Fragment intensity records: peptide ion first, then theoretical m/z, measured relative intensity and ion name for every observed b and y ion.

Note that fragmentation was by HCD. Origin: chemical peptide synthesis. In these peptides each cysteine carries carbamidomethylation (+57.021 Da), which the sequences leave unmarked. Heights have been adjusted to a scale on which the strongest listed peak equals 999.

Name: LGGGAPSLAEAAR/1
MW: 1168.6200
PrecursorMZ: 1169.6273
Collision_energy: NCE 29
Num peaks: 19
175.12 733 y1
246.16 91 y2
317.19 999 y3
356.19 79 b5
446.24 66 y4
453.25 37 b6
517.27 109 y5
540.28 91 b7
630.36 112 y6
653.36 197 b8
724.40 195 b9
814.44 333 y8
853.44 191 b10
885.48 118 y9
924.48 188 b11
942.50 80 y10
995.52 224 b12
999.52 232 y11
1056.54 54 y12

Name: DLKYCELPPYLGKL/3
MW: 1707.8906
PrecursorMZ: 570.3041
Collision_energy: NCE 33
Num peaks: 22
132.10 120 y1
229.12 115 b2
260.20 54 y2
297.19 6 y5++
317.22 119 y3
340.66 24 b5++
345.71 135 y6++
357.21 44 b3
394.24 999 y7++
405.18 56 b6++
430.30 109 y4
461.72 8 b7++
510.25 8 b8++
520.28 63 b4
593.37 80 y5
680.31 98 b5
690.42 433 y6
740.90 14 y12++
787.47 724 y7
809.35 406 b6
900.56 6 y8
922.43 150 b7

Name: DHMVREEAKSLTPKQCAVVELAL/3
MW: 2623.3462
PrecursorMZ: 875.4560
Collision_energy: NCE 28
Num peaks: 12
132.10 188 y1
203.14 483 y2
253.09 189 b2
316.22 138 y3
548.76 273 b9++
648.82 279 b11++
699.35 999 b12++
897.39 175 b7
991.48 210 b17++
1041.02 702 b18++
1090.55 552 b19++
1155.07 961 b20++

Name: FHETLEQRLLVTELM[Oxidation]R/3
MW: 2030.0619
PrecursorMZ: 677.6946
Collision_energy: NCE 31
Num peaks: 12
175.12 112 y1
285.13 821 b2
414.18 198 b3
521.26 22 b8++
634.34 24 b10++
637.87 179 y10++
665.33 100 y5
702.39 29 y11++
758.93 122 y12++
764.40 38 y6
809.45 390 y13++
873.97 999 y14++

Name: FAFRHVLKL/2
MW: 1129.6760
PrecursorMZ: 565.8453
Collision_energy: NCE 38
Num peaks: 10
132.10 169 y1
219.11 129 b2
260.20 699 y2
330.17 298 b5++
379.71 165 b6++
522.28 564 b4
659.34 999 b5
758.41 821 b6
871.49 602 b7
912.58 157 y7

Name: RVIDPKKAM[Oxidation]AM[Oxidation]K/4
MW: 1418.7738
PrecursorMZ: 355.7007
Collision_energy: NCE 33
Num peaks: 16
147.11 49 y1
183.10 14 y3++
256.18 113 b2
256.61 3 y4++
294.15 24 y2
312.84 173 y8+++
356.18 34 y6++
365.19 39 y3
369.26 110 b3
420.23 122 y7++
425.23 9 b11+++
468.75 18 y8++
484.29 999 b4
512.22 11 y4
583.26 48 y5
711.35 36 y6

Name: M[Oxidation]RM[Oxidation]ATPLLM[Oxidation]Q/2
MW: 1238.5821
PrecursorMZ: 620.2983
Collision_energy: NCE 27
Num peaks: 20
147.08 338 y1
294.11 999 y2
304.14 15 b2
312.14 18 b5++
360.66 50 b6++
407.20 280 y3
417.20 149 b7++
451.18 11 b3
473.75 373 b8++
520.28 15 y4
522.22 65 b4
547.26 273 b9++
617.33 568 y5
623.26 692 b5
718.38 33 y6
720.32 5 b6
833.40 545 b7
936.45 4 y8
946.48 754 b8
1093.52 210 b9

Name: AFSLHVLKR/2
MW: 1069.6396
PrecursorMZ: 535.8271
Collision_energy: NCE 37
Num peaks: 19
175.12 999 y1
219.11 390 b2
303.21 105 y2
306.14 294 b3
326.72 620 y5++
383.26 149 y6++
416.30 374 y3
419.23 14 b4
426.77 263 y7++
500.31 200 y8++
515.37 773 y4
556.29 102 b5
652.43 879 y5
655.36 45 b6
765.51 206 y6
768.44 20 b7
852.54 601 y7
896.54 96 b8
999.61 35 y8

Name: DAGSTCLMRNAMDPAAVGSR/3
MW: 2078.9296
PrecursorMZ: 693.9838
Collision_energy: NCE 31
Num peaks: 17
175.12 208 y1
187.07 295 b2
244.09 67 b3
319.17 69 y3
329.19 390 y7++
418.24 54 y4
489.28 215 y5
589.26 59 b11++
622.81 69 y12++
657.37 999 y7
688.33 242 y13++
772.39 270 y8
824.89 207 y15++
875.41 213 y16++
903.44 65 y9
918.93 72 y17++
947.44 316 y18++

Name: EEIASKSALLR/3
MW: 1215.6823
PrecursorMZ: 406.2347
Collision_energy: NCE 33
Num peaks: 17
144.61 1 y2++
175.12 162 y1
201.15 6 y3++
259.09 55 b2
288.20 135 y2
344.23 156 y6++
372.18 2 b3
387.75 206 y7++
401.29 187 y3
423.26 385 y8++
472.32 251 y4
479.81 67 y9++
544.33 6 y10++
559.36 999 y5
687.45 133 y6
774.48 144 y7
845.52 69 y8